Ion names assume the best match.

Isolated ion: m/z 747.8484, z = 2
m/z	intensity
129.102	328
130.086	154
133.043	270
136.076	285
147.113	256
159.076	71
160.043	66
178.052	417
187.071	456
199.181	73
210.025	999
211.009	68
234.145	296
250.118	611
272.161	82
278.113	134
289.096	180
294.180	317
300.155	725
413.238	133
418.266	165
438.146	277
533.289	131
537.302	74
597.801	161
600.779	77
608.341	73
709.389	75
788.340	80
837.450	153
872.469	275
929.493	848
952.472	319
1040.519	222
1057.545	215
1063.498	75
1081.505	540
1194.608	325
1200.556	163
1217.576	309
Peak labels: 129.102 (y1-H2O), 130.086 (y1-NH3), 133.043 (C(cam) immonium), 136.076 (Y immonium), 147.113 (y1), 234.145 (y2), 250.118 (a2), 272.161 (int. AIS), 278.113 (b2), 289.096 (int. C[Carbamidomethyl]Q), 418.266 (y4), 438.146 (b3), 533.289 (y5), 600.779 (y11-NH3^2), 872.469 (y8), 929.493 (y9), 1040.519 (y10-NH3), 1057.545 (y10), 1200.556 (y11-NH3), 1217.576 (y11)
Rank 1: NYC[Carbamidomethyl]QGPEIDAISK (0.99)
Mods: carbamidomethylation on C3 | Backbone bonds with an ion: 8 of 12 | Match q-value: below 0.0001 | Neutral mass: 1493.682 Da | Residues whose order the peaks leave open: N1-Y2, P6-I8, A10-I11
Probable co-eluting peptide: DALIEDQTAKDFK (2+), giving 187.071 (b2), 294.180 (y2), 300.155 (b3), 413.238 (b4), 537.302 (y4), 608.341 (y5), 709.389 (y6), 837.450 (y7), 952.472 (y8)

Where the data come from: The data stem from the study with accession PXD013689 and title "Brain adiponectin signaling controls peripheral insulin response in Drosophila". Sample: Drosophila melanogaster. Sample conditions: material: whole larvae lysate; extract: anti-Myc immunoprecipitation. Protein digestion was performed with trypsin. Instrument | Q Exactive.